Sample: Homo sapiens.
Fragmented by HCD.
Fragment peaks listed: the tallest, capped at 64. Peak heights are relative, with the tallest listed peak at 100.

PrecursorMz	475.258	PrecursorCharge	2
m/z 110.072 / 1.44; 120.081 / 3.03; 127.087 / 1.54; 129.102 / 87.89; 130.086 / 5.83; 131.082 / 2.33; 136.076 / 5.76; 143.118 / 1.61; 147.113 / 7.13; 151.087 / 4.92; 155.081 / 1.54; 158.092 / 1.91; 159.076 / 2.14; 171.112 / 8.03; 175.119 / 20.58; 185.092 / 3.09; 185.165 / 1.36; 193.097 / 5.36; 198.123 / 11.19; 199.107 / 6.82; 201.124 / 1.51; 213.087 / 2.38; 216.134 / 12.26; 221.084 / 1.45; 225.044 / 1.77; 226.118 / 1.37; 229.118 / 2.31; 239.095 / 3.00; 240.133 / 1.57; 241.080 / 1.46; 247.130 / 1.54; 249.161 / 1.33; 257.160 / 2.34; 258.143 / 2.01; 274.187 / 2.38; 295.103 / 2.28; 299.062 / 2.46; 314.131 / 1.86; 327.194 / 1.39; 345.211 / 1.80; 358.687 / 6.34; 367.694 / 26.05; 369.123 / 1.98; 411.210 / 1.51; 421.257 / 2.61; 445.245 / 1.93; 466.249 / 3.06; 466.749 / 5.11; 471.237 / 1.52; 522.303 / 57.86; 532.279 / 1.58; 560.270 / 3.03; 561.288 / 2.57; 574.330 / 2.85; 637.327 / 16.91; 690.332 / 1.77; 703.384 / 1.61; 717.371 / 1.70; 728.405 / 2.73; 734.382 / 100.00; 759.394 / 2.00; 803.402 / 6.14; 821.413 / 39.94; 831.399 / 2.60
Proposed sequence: KSPDTFVR, high
Mods: none; Calculated mass: 948.5029 Da; Intensity explained: 64%; Cleavages seen: 7 of 7; Organism: Homo sapiens; Observed mass: 948.501 Da; Residues whose order the peaks leave open: none
Annotation:
| m/z | ion |
|---|---|
| 175.119 | y1 |
| 274.187 | y2 |
| 421.257 | y3 |
| 522.303 | y4 |
| 637.327 | y5 |
| 734.382 | y6 |
| 367.694 | y6++ |
| 821.413 | y7 |
| 411.210 | y7++ |
| 216.134 | b2 |
| 158.092 | y1-NH3 |
| 257.160 | y2-NH3 |
| 358.687 | y6-H2O++ |
| 803.402 | y7-H2O |
| 198.123 | b2-H2O |
| 199.107 | b2-NH3 |
| 466.249 | parent-H2O++ |
| 466.749 | parent-NH3++ |
| 185.092 | int SP |
| 213.087 | int PD |
| 560.270 | int PDTFV |
| 120.081 | imm F |